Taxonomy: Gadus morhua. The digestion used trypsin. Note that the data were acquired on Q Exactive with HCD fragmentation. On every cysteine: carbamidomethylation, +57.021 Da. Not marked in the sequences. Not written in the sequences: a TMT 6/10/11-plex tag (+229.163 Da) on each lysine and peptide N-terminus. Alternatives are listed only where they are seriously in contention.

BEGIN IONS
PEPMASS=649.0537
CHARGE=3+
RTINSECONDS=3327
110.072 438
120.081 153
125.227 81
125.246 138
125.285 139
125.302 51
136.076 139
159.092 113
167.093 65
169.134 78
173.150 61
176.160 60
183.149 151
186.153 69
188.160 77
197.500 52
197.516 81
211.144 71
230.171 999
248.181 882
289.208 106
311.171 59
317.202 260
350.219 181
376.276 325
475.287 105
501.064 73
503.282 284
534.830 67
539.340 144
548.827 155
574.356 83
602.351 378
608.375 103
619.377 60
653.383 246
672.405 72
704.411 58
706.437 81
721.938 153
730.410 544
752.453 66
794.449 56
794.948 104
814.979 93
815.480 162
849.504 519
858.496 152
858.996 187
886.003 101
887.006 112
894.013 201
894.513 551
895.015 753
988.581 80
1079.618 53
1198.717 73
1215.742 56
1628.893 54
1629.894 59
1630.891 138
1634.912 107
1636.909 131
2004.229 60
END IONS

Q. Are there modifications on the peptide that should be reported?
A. No modification to report.

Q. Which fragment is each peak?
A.
m/z 376.28: y1
m/z 539.34: y2
m/z 653.38: y3
m/z 752.45: y4
m/z 849.50: y5
m/z 1215.74: y8
m/z 608.38: y8++
m/z 672.41: y9++
m/z 721.94: y10++
m/z 814.98: y11++
m/z 317.20: b1
m/z 503.28: b2
m/z 602.35: b3
m/z 730.41: b4
m/z 548.83: b7++
m/z 988.58: y6-NH3
m/z 1198.72: y8-NH3
m/z 1079.62: b7-NH3
m/z 289.21: a1
m/z 475.29: a2
m/z 574.36: a3
m/z 311.17: internal PVN
m/z 136.08: imm Y
m/z 159.09: imm W
m/z 230.17: tag ion
m/z 815.48: y11++ isotope

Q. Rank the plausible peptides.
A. SWVQPLRPVNYK
Estimated confidence: 99%